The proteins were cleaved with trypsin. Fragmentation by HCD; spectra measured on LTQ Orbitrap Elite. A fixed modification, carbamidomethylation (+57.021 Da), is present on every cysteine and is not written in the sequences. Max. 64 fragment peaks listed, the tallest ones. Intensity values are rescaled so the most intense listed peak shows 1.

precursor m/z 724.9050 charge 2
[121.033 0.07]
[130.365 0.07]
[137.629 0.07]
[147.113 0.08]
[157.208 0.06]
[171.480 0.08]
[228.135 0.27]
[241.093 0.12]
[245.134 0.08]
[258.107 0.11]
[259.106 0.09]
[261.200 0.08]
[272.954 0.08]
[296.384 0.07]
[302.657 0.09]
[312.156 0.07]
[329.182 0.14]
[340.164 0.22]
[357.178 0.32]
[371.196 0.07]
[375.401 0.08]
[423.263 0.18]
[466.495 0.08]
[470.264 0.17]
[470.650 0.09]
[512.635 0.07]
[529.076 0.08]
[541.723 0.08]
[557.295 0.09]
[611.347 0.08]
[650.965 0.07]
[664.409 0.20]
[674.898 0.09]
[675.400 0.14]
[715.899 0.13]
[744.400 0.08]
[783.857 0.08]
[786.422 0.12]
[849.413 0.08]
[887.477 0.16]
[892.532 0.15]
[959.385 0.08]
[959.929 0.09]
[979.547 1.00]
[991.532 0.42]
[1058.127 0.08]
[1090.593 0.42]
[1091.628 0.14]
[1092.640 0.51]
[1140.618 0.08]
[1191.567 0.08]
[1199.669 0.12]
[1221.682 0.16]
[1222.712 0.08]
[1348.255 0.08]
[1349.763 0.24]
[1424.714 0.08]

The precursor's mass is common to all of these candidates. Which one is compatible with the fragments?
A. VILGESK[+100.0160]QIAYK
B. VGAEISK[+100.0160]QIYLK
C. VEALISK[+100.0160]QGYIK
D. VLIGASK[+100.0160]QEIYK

Answer: B
b and y ions with a match: 1 for A, 11 for B, 2 for C and 2 for D.

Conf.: near certain
Fragment matches: y7 (979.55) | y8 (1092.64) | b4 (357.18) | b3 (228.14) | y11 (1349.76) | y5 (664.41) | y3 (423.26) | b5 (470.26) | y9 (1221.68) | y6 (892.53) | a4 (329.18) | precursor-H2O++ (715.90) | b6 (557.30) | y9++ (611.35) | y1 (147.11) | int GAEI (371.20)